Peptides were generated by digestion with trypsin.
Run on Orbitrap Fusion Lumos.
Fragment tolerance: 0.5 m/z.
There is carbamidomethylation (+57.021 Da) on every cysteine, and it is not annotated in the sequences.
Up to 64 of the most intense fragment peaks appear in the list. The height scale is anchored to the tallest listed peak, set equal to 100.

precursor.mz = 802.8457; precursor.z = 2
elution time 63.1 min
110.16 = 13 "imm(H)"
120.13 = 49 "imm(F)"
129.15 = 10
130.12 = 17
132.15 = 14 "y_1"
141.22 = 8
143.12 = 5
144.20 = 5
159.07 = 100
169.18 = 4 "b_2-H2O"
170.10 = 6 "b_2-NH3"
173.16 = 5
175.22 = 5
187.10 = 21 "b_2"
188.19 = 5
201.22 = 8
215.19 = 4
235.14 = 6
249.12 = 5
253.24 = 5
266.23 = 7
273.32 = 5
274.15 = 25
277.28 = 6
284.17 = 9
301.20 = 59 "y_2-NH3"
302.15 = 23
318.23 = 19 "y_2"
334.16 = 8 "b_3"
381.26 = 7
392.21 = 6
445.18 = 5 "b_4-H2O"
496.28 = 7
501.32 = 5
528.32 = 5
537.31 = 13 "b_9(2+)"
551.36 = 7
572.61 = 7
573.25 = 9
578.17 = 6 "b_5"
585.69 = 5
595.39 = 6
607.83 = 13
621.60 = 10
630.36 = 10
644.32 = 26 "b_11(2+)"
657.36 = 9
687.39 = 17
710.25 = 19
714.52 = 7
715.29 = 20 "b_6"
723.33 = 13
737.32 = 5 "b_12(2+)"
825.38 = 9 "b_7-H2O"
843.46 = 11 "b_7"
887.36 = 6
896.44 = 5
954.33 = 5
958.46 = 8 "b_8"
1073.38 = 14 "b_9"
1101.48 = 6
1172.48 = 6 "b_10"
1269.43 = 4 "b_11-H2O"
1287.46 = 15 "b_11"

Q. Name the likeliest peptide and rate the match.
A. ADFEDHKDDVDWL
ID confidence: 99%

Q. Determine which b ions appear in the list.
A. b2, b3, b5, b6, b7, b8, b9, b10, b11 and b12.

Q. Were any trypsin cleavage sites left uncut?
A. The missed-cleavage count is 1, with no cut after K7.